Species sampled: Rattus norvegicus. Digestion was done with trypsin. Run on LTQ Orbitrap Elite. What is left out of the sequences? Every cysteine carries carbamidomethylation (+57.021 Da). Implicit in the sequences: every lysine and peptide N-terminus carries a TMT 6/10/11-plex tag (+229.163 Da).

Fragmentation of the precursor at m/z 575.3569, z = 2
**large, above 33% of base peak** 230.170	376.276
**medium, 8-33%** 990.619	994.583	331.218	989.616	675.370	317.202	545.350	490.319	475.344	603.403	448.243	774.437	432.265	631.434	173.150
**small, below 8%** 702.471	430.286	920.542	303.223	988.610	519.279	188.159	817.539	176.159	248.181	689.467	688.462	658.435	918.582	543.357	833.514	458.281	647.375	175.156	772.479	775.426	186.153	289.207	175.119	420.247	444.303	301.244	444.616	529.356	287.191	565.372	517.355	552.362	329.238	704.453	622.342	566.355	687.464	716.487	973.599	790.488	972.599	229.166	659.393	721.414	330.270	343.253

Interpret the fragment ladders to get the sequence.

Precursor at m/z 575.3569 and 2+, hence neutral mass 1148.699 Da.

y series read C-terminus first; origin at water plus a proton (19.018):
y1 376.276: +357.258 = K(+229.16)
y2 475.344: +99.068 = V
y? 631.434: +156.090 = a gap consistent with R, or G + V
y? 702.471: +71.037 = A
y? 833.514: +131.043 = M
Subtracting the last y ion from MH+: 316.19 = S with the terminal +229.16

b series, reading in from the N-terminus, initial value a proton (1.007):
b1 317.202: +316.195 = S with the terminal +229.16
b2 448.243: +131.041 = M
b3 519.279: +71.036 = A
b? 675.370: +156.091 = a gap consistent with R, or G + V
b? 774.437: +99.067 = V
Subtract the last b ion from the whole peptide (MH+, less water): 357.26 = K(+229.16)

Partial sequence: SMA[156.091]VK.

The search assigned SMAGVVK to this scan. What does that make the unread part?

156.091 = GV (calculated 156.090)
Peptide mass: 1148.699 Da (calculated).

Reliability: probable, 95%
Assigned peaks: 376.276 y1 | 475.344 y2 | 631.434 y4 | 702.471 y5 | 833.514 y6 | 317.202 b1 | 448.243 b2 | 519.279 b3 | 675.370 b5 | 774.437 b6 | 289.207 a1 | 420.247 a2 | 647.375 a5 | 566.355 precursor-H2O++ | 230.170 whole tag